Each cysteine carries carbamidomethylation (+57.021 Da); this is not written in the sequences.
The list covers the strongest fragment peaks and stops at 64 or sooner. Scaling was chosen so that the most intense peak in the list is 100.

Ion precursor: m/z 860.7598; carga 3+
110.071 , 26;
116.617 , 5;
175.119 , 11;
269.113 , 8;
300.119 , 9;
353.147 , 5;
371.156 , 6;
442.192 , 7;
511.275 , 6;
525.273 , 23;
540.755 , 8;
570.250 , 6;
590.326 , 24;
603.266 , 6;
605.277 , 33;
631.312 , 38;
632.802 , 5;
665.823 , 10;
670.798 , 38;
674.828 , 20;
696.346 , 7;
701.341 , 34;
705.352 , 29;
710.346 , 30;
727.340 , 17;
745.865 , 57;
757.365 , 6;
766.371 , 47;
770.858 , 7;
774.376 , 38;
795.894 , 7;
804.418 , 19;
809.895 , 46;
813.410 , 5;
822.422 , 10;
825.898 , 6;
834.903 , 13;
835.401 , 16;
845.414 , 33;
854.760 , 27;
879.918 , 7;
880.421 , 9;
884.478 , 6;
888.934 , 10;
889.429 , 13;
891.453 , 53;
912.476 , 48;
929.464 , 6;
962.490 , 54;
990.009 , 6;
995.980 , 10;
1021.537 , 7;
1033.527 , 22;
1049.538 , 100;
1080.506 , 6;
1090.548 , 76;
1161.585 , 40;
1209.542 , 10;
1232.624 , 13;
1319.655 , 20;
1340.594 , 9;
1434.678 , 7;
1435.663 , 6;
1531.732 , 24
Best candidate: DTTERPLVHPDSAAGAASVDSASAVR
Estimated confidence: 99%
Modified residues: none
Elemental formula: C106H174N34O41
Theoretical neutral mass: 2579.2576 Da
Matched intensity: 85%
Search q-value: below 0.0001
Measured neutral mass: 2579.258 Da
Order not shown by the fragments: T2-L7, S21-V25
Peak identities:
| m/z | ion |
|---|---|
| 1049.538 | b9 |
| 1090.548 | y12 |
| 745.865 | b14(2+) |
| 962.490 | y10 |
| 891.453 | y9 |
| 912.476 | b8 |
| 766.371 | y17(2+) |
| 809.895 | b16(2+) |
| 1161.585 | y13 |
| 631.312 | b11(2+) |
| 774.376 | b15(2+) |
| 701.341 | b13-18(2+) |
| 845.414 | b17(2+) |
| 710.346 | b13(2+) |
| 705.352 | y7 |
| 854.760 | parent-18(3+) |
| 110.071 | immonium H |
| 1531.732 | y17 |
| 590.326 | y6 |
| 525.273 | b9(2+) |
| 1033.527 | y11 |
| 674.828 | b12(2+) |
| 1319.655 | y15 |
| 804.418 | y8 |
| 835.401 | y18(2+) iso1 |
| 834.903 | y18(2+) |
| 1232.624 | y14 |
| 889.429 | b18(2+) iso1 |
| 175.119 | y1 |
| 888.934 | b18(2+) |
| 822.422 | y25(3+) |
| 665.823 | b12-18(2+) |
| 995.980 | b20(2+) |
| 880.421 | b18-17(2+) |
| 300.119 | b3-18 |
| 879.918 | b18-18(2+) |
| 1021.537 | a9 |
| 442.192 | internal PDSAA |
| 1434.678 | y16 |
| 825.898 | y18-18(2+) |
| 884.478 | a8 |
| 929.464 | b19-18(2+) |
| 757.365 | y17-18(2+) |
| 371.156 | internal PDSA |
| 813.410 | b7 |

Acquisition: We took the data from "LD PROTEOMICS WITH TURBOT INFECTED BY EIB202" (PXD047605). The sample was prepared from Scophthalmus maximus. Digestion of the proteins employed trypsin. Spectra from Q Exactive HF, fragmentation method HCD.